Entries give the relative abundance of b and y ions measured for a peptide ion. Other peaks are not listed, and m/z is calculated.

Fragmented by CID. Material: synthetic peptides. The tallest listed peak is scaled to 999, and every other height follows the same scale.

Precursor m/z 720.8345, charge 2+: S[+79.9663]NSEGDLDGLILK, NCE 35
260.197 Th, 280 <y2>
282.049 Th, 120 <b2>
329.710 Th, 90 <y6^2+>
369.081 Th, 120 <b3>
373.281 Th, 509 <y3>
443.766 Th, 110 <y8^2+>
486.365 Th, 110 <y4>
498.123 Th, 120 <b4>
536.798 Th, 70 <y10^2+>
543.386 Th, 490 <y5>
555.145 Th, 210 <b5>
580.314 Th, 100 <y11^2+>
637.335 Th, 20 <y12^2+>
658.413 Th, 619 <y6>
670.172 Th, 180 <b6>
771.497 Th, 280 <y7>
783.256 Th, 80 <b7>
886.524 Th, 220 <y8>
898.283 Th, 150 <b8>
943.546 Th, 999 <y9>
1068.388 Th, 90 <b10>
1072.589 Th, 330 <y10>
1159.620 Th, 170 <y11>
1181.472 Th, 130 <b11>
1294.556 Th, 100 <b12>

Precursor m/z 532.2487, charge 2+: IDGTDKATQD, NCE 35
229.118 Th, 300 <b2>
262.103 Th, 150 <y2>
286.140 Th, 40 <b3>
351.177 Th, 30 <b7^2+>
363.151 Th, 110 <y3>
387.187 Th, 110 <b4>
401.701 Th, 70 <b8^2+>
418.193 Th, 40 <y8^2+>
434.188 Th, 150 <y4>
465.730 Th, 759 <b9^2+>
475.707 Th, 50 <y9^2+>
502.214 Th, 110 <b5>
562.283 Th, 120 <y5>
630.309 Th, 120 <b6>
677.310 Th, 250 <y6>
701.346 Th, 170 <b7>
778.358 Th, 70 <y7>
802.394 Th, 450 <b8>
835.379 Th, 999 <y8>
930.453 Th, 90 <b9>
950.406 Th, 210 <y9>

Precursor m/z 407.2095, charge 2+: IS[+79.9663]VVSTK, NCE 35
147.113 Th, 90 <y1>
217.634 Th, 10 <y4^2+>
248.160 Th, 120 <y2>
267.168 Th, 10 <y5^2+>
281.090 Th, 440 <b2>
335.193 Th, 849 <y3>
380.158 Th, 90 <b3>
434.261 Th, 559 <y4>
479.227 Th, 220 <b4>
533.329 Th, 999 <y5>
667.306 Th, 10 <b6>
700.328 Th, 719 <y6>

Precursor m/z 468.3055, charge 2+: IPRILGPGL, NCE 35
211.144 Th, 40 <b2>
286.176 Th, 30 <y3>
297.210 Th, 20 <b5^2+>
325.721 Th, 20 <b6^2+>
343.198 Th, 60 <y4>
367.245 Th, 30 <b3>
374.247 Th, 20 <b7^2+>
402.758 Th, 999 <b8^2+>
411.763 Th, 619 <y8^2+>
456.282 Th, 80 <y5>
480.329 Th, 90 <b4>
569.366 Th, 10 <y6>
593.413 Th, 90 <b5>
650.435 Th, 40 <b6>
725.467 Th, 110 <y7>
804.509 Th, 350 <b8>
822.520 Th, 80 <y8>

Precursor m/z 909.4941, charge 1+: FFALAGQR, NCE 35
295.144 Th, 380 <b2>
303.178 Th, 40 <y2>
360.199 Th, 160 <y3>
366.181 Th, 999 <b3>
431.236 Th, 350 <y4>
479.265 Th, 260 <b4>
544.320 Th, 290 <y5>
550.302 Th, 410 <b5>
607.324 Th, 260 <b6>
615.357 Th, 420 <y6>
735.382 Th, 350 <b7>
762.426 Th, 410 <y7>

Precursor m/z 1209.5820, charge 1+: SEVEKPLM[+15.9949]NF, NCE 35
427.165 Th, 80 <y3>
445.193 Th, 140 <b4>
540.249 Th, 20 <y4>
573.288 Th, 430 <b5>
637.301 Th, 999 <y5>
670.341 Th, 30 <b6>
765.396 Th, 370 <y6>
783.425 Th, 140 <b7>
894.439 Th, 110 <y7>
930.460 Th, 120 <b8>
993.507 Th, 200 <y8>
1044.503 Th, 210 <b9>

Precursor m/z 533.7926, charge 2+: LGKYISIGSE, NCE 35
235.092 Th, 100 <y2>
292.114 Th, 280 <y3>
299.208 Th, 50 <b3>
388.239 Th, 20 <b7^2+>
405.198 Th, 170 <y4>
416.750 Th, 20 <b8^2+>
448.740 Th, 20 <y8^2+>
460.266 Th, 110 <b9^2+>
462.271 Th, 140 <b4>
477.251 Th, 170 <y9^2+>
492.230 Th, 849 <y5>
575.355 Th, 999 <b5>
605.314 Th, 90 <y6>
662.387 Th, 180 <b6>
768.377 Th, 90 <y7>
775.471 Th, 609 <b7>
832.493 Th, 210 <b8>
896.472 Th, 90 <y8>
919.525 Th, 210 <b9>
953.494 Th, 90 <y9>

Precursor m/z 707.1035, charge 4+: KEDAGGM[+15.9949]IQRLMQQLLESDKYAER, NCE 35
258.145 Th, 10 <b2>
304.162 Th, 10 <y2>
333.682 Th, 50 <y5^2+>
353.147 Th, 20 <b7^2+>
368.182 Th, 10 <b10^3+>
373.172 Th, 40 <b3>
375.199 Th, 50 <y3>
391.196 Th, 10 <y6^2+>
408.547 Th, 10 <y10^3+>
434.712 Th, 50 <y7^2+>
444.209 Th, 20 <b4>
449.557 Th, 20 <b12^3+>
451.233 Th, 20 <y11^3+>
473.719 Th, 20 <b9^2+>
492.243 Th, 30 <b13^3+>
493.919 Th, 10 <y12^3+>
499.233 Th, 60 <y8^2+>
501.230 Th, 20 <b5>
534.929 Th, 40 <b14^3+>
537.600 Th, 20 <y13^3+>
538.262 Th, 170 <y4>
551.769 Th, 30 <b10^2+>
555.775 Th, 60 <y9^2+>
558.252 Th, 20 <b6>
572.624 Th, 80 <b15^3+>
575.294 Th, 20 <y14^3+>
608.311 Th, 70 <b11^2+>
610.318 Th, 20 <b16^3+>
612.317 Th, 60 <y10^2+>
627.328 Th, 40 <y15^3+>
653.333 Th, 50 <b17^3+>
666.357 Th, 160 <y5>
670.014 Th, 40 <y16^3+>
673.831 Th, 120 <b12^2+>
676.346 Th, 70 <y11^2+>
682.343 Th, 110 <b18^3+>
720.686 Th, 20 <b19^3+>
737.861 Th, 70 <b13^2+>
740.376 Th, 30 <y12^2+>
756.721 Th, 40 <y18^3+>
763.384 Th, 20 <b20^3+>
775.728 Th, 20 <y19^3+>
781.384 Th, 110 <y6>
794.735 Th, 180 <y20^3+>
801.890 Th, 150 <b14^2+>
805.896 Th, 40 <y13^2+>
817.738 Th, 30 <b21^3+>
818.371 Th, 320 <b8>
841.417 Th, 50 <b22^3+>
856.756 Th, 529 <y22^3+>
858.432 Th, 310 <b15^2+>
862.438 Th, 100 <y14^2+>
868.416 Th, 190 <y7>
884.432 Th, 110 <b23^3+>
899.771 Th, 999 <y23^3+>
914.974 Th, 100 <b16^2+>
940.488 Th, 50 <y15^2+>
946.430 Th, 20 <b9>
979.495 Th, 110 <b17^2+>
997.458 Th, 230 <y8>
1004.518 Th, 40 <y16^2+>
1023.011 Th, 20 <b18^2+>
1080.525 Th, 100 <b19^2+>
1110.543 Th, 140 <y9>
1144.572 Th, 10 <b20^2+>
1191.599 Th, 10 <y20^2+>
1223.627 Th, 30 <y10>